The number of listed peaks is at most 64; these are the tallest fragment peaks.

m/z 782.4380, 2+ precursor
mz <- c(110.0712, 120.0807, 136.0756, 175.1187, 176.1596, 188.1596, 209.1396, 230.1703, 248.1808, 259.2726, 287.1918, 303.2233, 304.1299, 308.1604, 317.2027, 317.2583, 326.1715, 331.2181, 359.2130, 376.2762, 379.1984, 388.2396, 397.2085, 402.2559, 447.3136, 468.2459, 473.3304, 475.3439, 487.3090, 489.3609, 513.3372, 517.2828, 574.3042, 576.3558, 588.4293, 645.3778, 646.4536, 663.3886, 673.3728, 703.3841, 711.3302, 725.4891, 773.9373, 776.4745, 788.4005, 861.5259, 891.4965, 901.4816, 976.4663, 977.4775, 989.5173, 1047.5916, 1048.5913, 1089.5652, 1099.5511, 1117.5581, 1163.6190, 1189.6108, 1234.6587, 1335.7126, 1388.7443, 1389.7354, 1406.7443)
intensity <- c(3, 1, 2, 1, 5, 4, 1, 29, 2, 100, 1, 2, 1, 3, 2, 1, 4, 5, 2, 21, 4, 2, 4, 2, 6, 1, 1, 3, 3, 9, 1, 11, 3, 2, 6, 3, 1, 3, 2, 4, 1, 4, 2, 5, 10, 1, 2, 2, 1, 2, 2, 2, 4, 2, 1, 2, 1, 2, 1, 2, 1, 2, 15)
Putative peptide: [TMT6plex]-TADGVDLSEAK[TMT6plex] (almost certain)
Modified residues: a TMT 6/10/11-plex tag on the N-terminus and a TMT 6/10/11-plex tag on K11
Formula: C61[13C]8H116N14[15N]2O24
Monoisotopic mass: 1562.8557 Da
Bond coverage: 10 of 10
Protein: Electron transfer flavoprotein subunit alpha (etfA, P94551)
Organism: Bacillus subtilis
Measured neutral mass: 1562.861 Da
Stretches of unproven order: none
Peak assignments: 230.1703 = tag ion; 303.2233 = a1; 331.2181 = b1; 376.2762 = y1; 402.2559 = b2; 447.3136 = y2; 517.2828 = b3; 574.3042 = b4; 576.3558 = y3; 645.3778 = y4-H2O; 663.3886 = y4; 673.3728 = b5; 776.4745 = y5; 788.4005 = b6; 891.4965 = y6; 901.4816 = b7; 1047.5916 = y8; 1099.5511 = b9-H2O; 1117.5581 = b9
Looks chimeric with: [TMT6plex]-SAVTDSEGIVK[TMT6plex] (2+, m/z 782.45): 388.2396 = b2; 475.3439 = y2; 487.3090 = b3; 588.4293 = y3; 703.3841 = b5; 861.5259 = y6; 1089.5652 = b9

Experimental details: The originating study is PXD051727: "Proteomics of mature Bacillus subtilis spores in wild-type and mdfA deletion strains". The material is from Bacillus subtilis PY79. Experimental condition: strain: PY79; material: mature spores; extract: high pH reversed-phase peptide fraction; fraction: 2. The enzyme used for digestion was trypsin. The instrument was Orbitrap Fusion.